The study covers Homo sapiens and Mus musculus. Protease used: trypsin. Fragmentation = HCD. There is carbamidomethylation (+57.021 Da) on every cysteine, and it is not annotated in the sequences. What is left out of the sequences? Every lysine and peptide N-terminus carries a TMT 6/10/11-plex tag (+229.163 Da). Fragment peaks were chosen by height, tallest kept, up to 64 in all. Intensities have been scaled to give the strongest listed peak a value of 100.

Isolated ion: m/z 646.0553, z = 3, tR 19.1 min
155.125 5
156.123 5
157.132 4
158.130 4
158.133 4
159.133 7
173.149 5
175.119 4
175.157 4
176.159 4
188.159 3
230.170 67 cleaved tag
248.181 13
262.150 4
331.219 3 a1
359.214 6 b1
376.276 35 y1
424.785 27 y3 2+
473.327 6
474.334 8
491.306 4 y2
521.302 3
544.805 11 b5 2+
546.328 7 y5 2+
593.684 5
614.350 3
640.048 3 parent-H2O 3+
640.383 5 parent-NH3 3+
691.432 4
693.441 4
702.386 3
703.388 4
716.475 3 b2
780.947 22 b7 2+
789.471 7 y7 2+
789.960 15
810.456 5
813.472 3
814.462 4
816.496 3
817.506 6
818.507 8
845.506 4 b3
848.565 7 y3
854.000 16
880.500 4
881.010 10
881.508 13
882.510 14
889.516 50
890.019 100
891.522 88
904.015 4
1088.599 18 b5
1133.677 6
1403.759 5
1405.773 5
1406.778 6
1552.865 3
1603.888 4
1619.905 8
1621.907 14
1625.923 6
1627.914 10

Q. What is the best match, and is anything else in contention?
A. EKEQDKDK (high)